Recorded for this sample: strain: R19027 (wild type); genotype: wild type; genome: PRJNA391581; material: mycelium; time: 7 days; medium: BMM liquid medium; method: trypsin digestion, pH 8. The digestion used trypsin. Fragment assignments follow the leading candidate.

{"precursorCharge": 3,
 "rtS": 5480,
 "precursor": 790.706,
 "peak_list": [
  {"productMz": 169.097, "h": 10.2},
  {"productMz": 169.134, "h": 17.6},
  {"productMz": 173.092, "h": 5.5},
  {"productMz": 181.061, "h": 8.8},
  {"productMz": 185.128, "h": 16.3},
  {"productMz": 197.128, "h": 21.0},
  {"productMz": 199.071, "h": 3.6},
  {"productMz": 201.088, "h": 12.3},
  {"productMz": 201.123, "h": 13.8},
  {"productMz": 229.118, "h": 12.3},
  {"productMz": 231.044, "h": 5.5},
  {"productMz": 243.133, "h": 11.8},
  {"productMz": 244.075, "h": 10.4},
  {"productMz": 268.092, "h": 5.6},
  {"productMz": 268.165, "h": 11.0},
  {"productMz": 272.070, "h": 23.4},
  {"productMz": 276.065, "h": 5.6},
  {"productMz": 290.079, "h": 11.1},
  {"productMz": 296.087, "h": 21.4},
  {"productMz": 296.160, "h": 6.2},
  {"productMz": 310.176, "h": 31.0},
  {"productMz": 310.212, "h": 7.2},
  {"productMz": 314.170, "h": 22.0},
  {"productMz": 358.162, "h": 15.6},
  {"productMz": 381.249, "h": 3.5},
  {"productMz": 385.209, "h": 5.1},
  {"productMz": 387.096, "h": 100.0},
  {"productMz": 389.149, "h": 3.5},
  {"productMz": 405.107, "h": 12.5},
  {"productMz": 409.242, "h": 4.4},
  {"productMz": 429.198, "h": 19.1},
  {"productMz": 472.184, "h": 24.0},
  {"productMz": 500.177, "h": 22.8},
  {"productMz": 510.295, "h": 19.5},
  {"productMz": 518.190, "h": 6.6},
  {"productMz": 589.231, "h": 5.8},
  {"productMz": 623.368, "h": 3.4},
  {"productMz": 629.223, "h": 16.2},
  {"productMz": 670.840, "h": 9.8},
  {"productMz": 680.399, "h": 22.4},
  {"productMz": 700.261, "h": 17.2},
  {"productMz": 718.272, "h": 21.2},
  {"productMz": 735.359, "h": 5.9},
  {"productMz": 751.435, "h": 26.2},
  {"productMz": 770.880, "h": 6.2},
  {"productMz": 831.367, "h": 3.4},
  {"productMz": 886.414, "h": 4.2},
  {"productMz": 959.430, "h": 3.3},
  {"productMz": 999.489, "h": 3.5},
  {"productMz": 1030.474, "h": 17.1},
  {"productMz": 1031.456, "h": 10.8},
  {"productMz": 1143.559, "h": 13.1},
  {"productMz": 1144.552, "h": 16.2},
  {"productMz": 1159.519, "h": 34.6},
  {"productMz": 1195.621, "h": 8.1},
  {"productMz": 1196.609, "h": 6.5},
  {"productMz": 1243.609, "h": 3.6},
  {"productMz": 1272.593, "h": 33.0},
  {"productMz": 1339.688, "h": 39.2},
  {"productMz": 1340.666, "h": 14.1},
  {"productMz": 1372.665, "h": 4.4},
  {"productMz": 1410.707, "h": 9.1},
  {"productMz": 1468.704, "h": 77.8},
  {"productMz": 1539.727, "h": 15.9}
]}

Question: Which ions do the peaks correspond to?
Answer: 387.10 (b3-18), 1468.70 (y11), 1159.52 (y8), 1272.59 (y9), 310.18 (y2), 751.44 (y7), 272.07 (b2-18), 500.18 (b4-18), 680.40 (y6), 314.17 (LEA internal), 718.27 (b6), 197.13 (PV internal), 510.30 (y4), 429.20 (DLEA internal), 169.13 (PV-28 internal), 700.26 (b6-18), 185.13 (AI internal), 629.22 (b5-18), 1539.73 (y12), 358.16 (DLE internal), 201.12 (TV internal), 405.11 (b3), 229.12 (DL internal), 201.09 (EA internal), 243.13 (LE internal), 290.08 (b2), 268.17 (APV internal), 169.10 (AP internal), 310.21 (PVL internal), 518.19 (b4), 296.16 (LEA-18 internal), 276.07 (C[Carbamidomethyl]D internal), 173.09 (EA-28 internal), 385.21 (EAIA internal), 409.24 (y3), 381.25 (IAPV internal), 389.15 (C[Carbamidomethyl]DL internal), 831.37 (b7), 623.37 (y5)

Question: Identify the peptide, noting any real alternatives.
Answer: EC[Carbamidomethyl]DLEAIAPVLC[Glutathione]AGITVYK
Confidence: fairly confident

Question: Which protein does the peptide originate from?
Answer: alcohol dehydrogenase (SMACR_02442, A0A8S8ZTK0), residues 146 to 164.

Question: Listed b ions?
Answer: b2, b3, b4, b6 and b7.